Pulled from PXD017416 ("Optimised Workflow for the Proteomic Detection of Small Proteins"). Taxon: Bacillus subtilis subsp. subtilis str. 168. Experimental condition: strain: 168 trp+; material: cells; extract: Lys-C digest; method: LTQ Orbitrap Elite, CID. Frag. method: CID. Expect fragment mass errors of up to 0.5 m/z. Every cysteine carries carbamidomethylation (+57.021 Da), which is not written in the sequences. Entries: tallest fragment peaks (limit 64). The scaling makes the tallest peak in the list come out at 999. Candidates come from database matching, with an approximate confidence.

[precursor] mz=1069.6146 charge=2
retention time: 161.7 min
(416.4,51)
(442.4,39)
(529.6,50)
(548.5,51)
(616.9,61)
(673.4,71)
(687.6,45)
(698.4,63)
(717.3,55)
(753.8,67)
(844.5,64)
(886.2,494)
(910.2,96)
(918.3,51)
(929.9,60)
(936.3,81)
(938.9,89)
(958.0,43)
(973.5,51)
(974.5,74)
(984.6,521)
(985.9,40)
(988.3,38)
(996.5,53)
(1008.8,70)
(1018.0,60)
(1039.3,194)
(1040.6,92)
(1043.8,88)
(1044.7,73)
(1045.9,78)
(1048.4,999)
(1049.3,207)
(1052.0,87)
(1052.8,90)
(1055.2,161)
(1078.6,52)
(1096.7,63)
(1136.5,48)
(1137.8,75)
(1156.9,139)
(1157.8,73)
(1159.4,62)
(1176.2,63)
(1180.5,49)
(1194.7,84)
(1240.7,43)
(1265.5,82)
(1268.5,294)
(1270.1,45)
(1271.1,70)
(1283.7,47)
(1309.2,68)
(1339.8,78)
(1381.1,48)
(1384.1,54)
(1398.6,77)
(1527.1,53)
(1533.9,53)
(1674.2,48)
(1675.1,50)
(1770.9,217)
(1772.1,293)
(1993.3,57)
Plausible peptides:
* (+43.01)-KPVPFQELLNEIASLLGVK (80%)
* K(+43.01)PVPFQELLNEIASLLGVK (10%)
Too few site-determining ions to place the modification firmly.
Protein: DNA-directed RNA polymerase subunit delta (rpoE, P12464)
Position in protein: 29-47
Taxon: Bacillus subtilis
Measured neutral mass: 2137.215 Da
Interpreted peaks (first sequence):
(416.4,51) y4
(442.4,39) n/a
(529.6,50) y5
(548.5,51) n/a
(616.9,61) n/a
(673.4,71) n/a
(687.6,45) y7
(698.4,63) n/a
(717.3,55) n/a
(753.8,67) n/a
(844.5,64) n/a
(886.2,494) y16^2
(910.2,96) n/a
(918.3,51) n/a
(929.9,60) n/a
(936.3,81) n/a
(938.9,89) n/a
(958.0,43) n/a
(973.5,51) n/a
(974.5,74) n/a
(984.6,521) y18^2
(985.9,40) n/a
(988.3,38) n/a
(996.5,53) n/a
(1008.8,70) n/a
(1018.0,60) n/a
(1039.3,194) n/a
(1040.6,92) n/a
(1043.8,88) y10
(1044.7,73) y10+i
(1045.9,78) n/a
(1048.4,999) n/a
(1049.3,207) n/a
(1052.0,87) n/a
(1052.8,90) n/a
(1055.2,161) n/a
(1078.6,52) b9-NH3
(1096.7,63) n/a
(1136.5,48) n/a
(1137.8,75) n/a
(1156.9,139) y11
(1157.8,73) y11+i
(1159.4,62) n/a
(1176.2,63) n/a
(1180.5,49) n/a
(1194.7,84) n/a
(1240.7,43) n/a
(1265.5,82) n/a
(1268.5,294) n/a
(1270.1,45) n/a
(1271.1,70) n/a
(1283.7,47) n/a
(1309.2,68) n/a
(1339.8,78) n/a
(1381.1,48) n/a
(1384.1,54) n/a
(1398.6,77) n/a
(1527.1,53) y14
(1533.9,53) n/a
(1674.2,48) n/a
(1675.1,50) n/a
(1770.9,217) y16
(1772.1,293) y16+i
(1993.3,57) n/a